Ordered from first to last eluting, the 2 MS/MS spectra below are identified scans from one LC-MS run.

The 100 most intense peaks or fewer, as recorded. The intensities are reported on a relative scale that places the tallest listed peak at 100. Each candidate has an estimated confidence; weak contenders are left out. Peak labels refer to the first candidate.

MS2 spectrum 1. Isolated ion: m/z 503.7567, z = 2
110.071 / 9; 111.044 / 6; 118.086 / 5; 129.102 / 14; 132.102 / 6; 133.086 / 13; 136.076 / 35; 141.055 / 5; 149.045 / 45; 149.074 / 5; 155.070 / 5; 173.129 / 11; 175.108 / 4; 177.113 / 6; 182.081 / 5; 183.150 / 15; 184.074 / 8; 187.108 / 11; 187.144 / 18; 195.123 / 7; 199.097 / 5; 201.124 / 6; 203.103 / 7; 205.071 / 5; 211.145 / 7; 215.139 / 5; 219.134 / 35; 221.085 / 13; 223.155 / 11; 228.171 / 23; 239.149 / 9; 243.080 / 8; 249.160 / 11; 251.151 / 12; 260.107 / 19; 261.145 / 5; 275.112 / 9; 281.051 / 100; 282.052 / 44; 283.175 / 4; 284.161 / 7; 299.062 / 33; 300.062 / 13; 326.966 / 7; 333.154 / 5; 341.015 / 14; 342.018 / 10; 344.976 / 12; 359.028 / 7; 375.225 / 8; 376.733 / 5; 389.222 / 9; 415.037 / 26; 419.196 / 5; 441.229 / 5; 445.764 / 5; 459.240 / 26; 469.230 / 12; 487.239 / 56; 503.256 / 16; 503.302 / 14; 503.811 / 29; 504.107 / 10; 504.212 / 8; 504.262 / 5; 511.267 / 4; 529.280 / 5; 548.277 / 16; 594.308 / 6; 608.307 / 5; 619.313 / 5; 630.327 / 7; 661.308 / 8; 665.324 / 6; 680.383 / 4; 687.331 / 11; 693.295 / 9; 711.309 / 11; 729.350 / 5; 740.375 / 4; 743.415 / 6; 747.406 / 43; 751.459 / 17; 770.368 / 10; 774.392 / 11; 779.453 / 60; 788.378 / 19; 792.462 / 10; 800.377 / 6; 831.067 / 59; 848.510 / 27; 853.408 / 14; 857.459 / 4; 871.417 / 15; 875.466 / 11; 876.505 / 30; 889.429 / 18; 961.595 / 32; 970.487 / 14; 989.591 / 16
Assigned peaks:
* 118.086 = y1 +V
* 219.134 = y2 +T
* 548.277 = y5 +PMT
* 619.313 = y6 +A
* 747.406 = y7 +K
* 875.466 = y8 +Q
* 260.107 = b2 +MQ
* 459.240 = b4 +KA
* 687.331 = b6 +PM
* 788.378 = b7 +T
* 889.429 = b8 +T
* 201.124 = y2-H2O
* 857.459 = y8-H2O
* 243.080 = b2-NH3
* 441.229 = b4-H2O
* 770.368 = b7-H2O
* 871.417 = b8-H2O
First choice: MQKAPMTTV (0.99)
Protein: Kelch-like protein 9 (KLHL9, Q9P2J3)
Protein positions: 474-482
Precursor neutral mass: 1005.499 Da
Order not fixed by the main ion series: P5-M6

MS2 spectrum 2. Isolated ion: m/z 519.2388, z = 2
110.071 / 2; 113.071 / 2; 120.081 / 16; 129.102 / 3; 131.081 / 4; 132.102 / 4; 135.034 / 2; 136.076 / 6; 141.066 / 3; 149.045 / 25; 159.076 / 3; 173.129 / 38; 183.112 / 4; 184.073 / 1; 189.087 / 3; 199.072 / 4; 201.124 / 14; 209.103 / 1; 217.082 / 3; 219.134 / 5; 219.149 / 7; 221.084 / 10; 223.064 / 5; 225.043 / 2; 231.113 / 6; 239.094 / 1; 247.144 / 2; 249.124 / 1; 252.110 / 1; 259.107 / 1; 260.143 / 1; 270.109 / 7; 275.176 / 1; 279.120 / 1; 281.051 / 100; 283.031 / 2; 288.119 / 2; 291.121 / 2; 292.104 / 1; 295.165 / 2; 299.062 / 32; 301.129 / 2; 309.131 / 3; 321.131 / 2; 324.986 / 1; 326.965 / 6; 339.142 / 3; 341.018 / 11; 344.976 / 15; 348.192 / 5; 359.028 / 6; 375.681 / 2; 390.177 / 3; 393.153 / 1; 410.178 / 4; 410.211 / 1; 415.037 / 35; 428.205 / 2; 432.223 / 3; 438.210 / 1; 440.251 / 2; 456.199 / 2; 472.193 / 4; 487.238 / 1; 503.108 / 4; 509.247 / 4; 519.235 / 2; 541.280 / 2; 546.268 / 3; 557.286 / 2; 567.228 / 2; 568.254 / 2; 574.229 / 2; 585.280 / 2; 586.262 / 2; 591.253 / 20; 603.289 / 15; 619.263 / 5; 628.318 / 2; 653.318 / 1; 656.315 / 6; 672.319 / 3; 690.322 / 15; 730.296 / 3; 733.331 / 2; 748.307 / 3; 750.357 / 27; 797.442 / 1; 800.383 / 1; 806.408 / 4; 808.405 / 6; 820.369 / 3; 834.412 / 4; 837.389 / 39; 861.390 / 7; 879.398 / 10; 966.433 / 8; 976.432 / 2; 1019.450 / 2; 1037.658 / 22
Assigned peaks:
* 132.102 = y1 +L
* 295.165 = y2 +Y
* 432.223 = y3 +H
* 546.268 = y4 +N
* 603.289 = y5 +G
* 750.357 = y6 +F
* 375.681 = y6^2
* 879.398 = y7 +E
* 966.433 = y8 +S
* 159.076 = b2 +AS
* 288.119 = b3 +E
* 586.262 = y5-NH3
* 733.331 = y6-NH3
* 861.390 = y7-H2O
* 141.066 = b2-H2O
* 270.109 = b3-H2O
* 131.081 = a2
* 519.235 = precursor^2
* 110.071 = imm H
* 120.081 = imm F
* 136.076 = imm Y
First choice: ASEFGNHYL (0.99)
Protein: Splicing factor 3B subunit 3 (SF3B3, Q15393)
Protein positions: 350-358
Precursor neutral mass: 1036.463 Da
Order not fixed by the main ion series: none

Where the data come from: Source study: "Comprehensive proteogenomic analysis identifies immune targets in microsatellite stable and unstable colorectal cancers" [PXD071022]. Biological source: Homo sapiens. Experimental condition: material: primary tumor tissue (colon); clinical group: colorectal adenocarcinoma; extract: HLA class I peptides (W6/32 immunoprecipitation). Enzyme field: none; sample not digested. Mass spectrometer used: Orbitrap Ascend.